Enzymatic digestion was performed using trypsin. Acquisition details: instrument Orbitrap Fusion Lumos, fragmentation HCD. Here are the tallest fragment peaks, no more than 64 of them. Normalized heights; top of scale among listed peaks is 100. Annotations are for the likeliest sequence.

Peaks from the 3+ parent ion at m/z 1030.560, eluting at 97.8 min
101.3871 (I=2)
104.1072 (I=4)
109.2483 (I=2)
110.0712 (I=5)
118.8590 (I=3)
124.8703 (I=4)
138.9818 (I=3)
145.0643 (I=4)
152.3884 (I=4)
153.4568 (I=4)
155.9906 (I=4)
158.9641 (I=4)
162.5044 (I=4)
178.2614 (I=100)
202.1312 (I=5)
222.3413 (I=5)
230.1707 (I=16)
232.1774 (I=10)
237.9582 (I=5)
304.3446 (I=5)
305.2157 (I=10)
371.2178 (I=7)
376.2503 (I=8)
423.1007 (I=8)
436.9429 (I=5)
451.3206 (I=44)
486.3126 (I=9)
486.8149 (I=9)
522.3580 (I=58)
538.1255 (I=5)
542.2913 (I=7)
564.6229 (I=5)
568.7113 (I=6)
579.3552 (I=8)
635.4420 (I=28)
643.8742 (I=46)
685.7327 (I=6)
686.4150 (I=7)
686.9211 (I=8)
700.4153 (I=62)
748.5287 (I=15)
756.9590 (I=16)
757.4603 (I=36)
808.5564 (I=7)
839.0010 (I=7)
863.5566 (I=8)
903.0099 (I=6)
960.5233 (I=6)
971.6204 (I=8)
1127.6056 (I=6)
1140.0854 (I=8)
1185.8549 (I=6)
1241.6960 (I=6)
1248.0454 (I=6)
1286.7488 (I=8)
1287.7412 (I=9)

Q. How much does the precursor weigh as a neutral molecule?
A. A neutral mass of 3088.658 Da follows from (m/z − 1.00728) × 3.

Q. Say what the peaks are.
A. y1 = 451.3206, y2 = 522.3580, y3 = 635.4420, y4 = 748.5287, y5 = 863.5566, b1 = 376.2503, b2 = 808.5564, b3 = 971.6204, b3^2 = 486.3126, b4^2 = 579.3552, b5 = 1286.7488, b5^2 = 643.8742, b6^2 = 700.4153, b7^2 = 756.9590, b9^2 = 903.0099, b10^2 = 960.5233, int(DC[+57.0215]M[+15.9949]) = 423.1007, int(DC[+57.0215]M[+15.9949]D) = 538.1255, whole tag = 305.2157, b3^2 13C = 486.8149, b5 13C = 1287.7412

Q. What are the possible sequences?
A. [+304.2071]-AK[+304.2071]YWELIYEDC[+57.0215]M[+15.9949]DLIAK[+304.2071]
Assignment confidence: near certain

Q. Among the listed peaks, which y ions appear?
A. y1, y2, y3, y4 and y5.

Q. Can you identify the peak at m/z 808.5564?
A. m/z 808.5564 = b2; the first 2 residues (AK), charge 1+.